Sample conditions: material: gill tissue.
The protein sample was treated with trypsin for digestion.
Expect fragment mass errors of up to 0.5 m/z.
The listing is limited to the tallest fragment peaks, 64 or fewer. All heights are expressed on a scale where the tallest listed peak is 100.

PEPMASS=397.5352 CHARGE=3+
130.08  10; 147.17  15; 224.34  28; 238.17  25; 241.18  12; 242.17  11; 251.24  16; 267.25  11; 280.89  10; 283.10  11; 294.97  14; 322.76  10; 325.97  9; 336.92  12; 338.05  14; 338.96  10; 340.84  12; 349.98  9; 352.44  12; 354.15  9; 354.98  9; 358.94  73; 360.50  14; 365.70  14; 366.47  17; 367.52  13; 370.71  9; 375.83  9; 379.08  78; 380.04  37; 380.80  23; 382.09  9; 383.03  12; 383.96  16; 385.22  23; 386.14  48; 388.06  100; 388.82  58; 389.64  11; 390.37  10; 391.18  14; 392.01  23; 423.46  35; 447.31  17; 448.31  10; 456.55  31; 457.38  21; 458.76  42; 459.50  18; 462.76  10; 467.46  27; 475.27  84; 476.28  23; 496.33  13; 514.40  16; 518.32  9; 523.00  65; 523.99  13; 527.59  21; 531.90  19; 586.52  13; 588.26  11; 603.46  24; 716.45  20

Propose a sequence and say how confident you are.
HEAHLQEAQK, probability 99%

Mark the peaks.
147.17 = y1 | 238.17 = b4²⁺ or y4²⁺ | 267.25 = b2 | 294.97 = b5²⁺ | 358.94 = y6²⁺ or b6²⁺ | 423.46 = b7²⁺ | 458.76 = b8²⁺ | 462.76 = y8²⁺ | 475.27 = y4 or b4 | 523.00 = b9²⁺ | 527.59 = y9²⁺ | 588.26 = b5 | 603.46 = y5 | 716.45 = y6 or b6

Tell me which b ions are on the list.
b2, b5, b7, b8 and b9.

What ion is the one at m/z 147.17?
The ion y1 gives the peak at m/z 147.17; it corresponds to the last residue (K), charge 1+.